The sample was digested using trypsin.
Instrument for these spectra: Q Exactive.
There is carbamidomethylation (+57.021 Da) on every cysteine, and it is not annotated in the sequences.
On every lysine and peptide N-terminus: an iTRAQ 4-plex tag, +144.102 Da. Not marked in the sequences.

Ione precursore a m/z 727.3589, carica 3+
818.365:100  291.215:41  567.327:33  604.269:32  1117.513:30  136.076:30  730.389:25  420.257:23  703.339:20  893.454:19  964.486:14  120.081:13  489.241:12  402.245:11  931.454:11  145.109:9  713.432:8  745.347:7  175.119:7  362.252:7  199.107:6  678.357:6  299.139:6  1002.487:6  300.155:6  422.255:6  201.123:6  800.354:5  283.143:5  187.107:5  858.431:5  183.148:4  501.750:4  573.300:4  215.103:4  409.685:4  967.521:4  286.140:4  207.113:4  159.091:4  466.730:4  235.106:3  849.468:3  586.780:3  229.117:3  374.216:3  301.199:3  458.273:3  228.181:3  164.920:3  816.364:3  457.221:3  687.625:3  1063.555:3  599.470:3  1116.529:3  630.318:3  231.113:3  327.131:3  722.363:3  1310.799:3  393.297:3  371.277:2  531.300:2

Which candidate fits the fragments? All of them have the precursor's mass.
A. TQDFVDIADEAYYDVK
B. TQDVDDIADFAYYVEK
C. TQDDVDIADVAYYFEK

The answer is C. For the b and y ions, the match counts are 3 for A, 10 for B and 15 for C.

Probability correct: 0.99
Peak identities:
291.215: y1
420.257: y2
567.327: y3
730.389: y4
893.454: y5
964.486: y6
1063.555: y7
374.216: b2
489.241: b3
604.269: b4
703.339: b5
818.365: b6
931.454: b7
1002.487: b8
1117.513: b9
402.245: y2-H2O
800.354: b6-H2O
187.107: int(DV-CO)
201.123: int(DI-CO)
207.113: int(AY-CO)
215.103: int(DV)
229.117: int(DI)
235.106: int(AY)
286.140: int(ADV)
300.155: int(DIA)
120.081: Imm-F
136.076: Imm-Y
145.109: tag ion